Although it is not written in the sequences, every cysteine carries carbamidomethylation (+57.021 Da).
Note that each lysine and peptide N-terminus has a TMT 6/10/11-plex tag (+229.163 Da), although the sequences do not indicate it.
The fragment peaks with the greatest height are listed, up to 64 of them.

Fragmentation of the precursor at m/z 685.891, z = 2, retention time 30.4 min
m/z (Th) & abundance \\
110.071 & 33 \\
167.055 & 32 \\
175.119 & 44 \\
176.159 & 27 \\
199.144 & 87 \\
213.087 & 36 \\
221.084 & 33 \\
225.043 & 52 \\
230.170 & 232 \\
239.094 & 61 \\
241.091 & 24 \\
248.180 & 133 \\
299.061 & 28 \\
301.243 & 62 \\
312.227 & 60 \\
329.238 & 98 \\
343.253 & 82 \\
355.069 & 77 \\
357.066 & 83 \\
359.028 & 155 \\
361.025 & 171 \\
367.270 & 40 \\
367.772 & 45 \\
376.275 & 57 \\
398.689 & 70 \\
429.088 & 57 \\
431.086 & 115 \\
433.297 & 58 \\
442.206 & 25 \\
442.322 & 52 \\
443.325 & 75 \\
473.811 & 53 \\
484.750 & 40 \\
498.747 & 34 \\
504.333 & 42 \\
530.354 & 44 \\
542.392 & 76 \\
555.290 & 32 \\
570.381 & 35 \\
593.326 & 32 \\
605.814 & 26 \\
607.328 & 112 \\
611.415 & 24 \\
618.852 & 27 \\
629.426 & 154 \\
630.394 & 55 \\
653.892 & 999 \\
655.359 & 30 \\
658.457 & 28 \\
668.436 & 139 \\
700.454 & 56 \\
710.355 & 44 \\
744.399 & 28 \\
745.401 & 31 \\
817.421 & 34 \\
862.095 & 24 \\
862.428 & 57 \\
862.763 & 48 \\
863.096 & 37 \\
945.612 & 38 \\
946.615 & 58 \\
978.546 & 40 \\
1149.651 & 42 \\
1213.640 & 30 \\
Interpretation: VYDM(ox)LAGK (good)
Chemical formula: C56[13C]8H105N11[15N]2O17S
Observed mass: 1369.767 Da
Peaks accounted for:
  230.170 cleaved tag
  301.243 a(1)
  329.238 b(1)
  376.275 y(1)
  433.297 y(2)
  504.333 y(3)
  607.328 b(3)
  653.892 p-CH4SO(2+)
  700.454 y(5)-CH4SO
  978.546 y(7)-CH4SO

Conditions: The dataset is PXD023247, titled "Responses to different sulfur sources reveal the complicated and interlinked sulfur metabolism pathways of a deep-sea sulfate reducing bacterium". Sample species: Oceanidesulfovibrio marinus. Sample details: run type: fraction series; strain: CS1; material: cells. Protease used: trypsin. Note that the data were acquired on Q Exactive Plus with HCD fragmentation.